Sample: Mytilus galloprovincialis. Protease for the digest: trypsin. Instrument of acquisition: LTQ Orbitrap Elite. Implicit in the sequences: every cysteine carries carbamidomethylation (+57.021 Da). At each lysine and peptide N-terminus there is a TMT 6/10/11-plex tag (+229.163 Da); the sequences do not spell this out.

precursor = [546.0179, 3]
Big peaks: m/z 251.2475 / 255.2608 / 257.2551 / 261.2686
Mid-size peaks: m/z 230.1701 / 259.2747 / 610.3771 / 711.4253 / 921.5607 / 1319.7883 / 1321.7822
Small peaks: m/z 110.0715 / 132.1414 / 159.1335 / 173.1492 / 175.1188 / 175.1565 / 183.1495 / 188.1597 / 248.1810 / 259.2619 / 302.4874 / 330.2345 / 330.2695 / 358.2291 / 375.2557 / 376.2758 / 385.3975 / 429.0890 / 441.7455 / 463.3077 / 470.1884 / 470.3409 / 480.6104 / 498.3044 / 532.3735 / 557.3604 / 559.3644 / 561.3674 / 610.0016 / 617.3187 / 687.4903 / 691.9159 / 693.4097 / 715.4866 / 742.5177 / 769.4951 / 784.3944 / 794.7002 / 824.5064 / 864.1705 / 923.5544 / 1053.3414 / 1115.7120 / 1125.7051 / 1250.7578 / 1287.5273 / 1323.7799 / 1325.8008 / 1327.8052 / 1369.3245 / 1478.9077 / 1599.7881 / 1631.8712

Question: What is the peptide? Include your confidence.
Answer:
- QKPITFSK: confident

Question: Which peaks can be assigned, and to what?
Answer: 230.1701 (intact tag); 330.2345 (a1); 358.2291 (b1); 376.2758 (y1); 463.3077 (y2); 610.3771 (y3); 687.4903 (a2); 693.4097 (y4-H2O); 711.4253 (y4); 715.4866 (b2); 824.5064 (y5); 921.5607 (y6)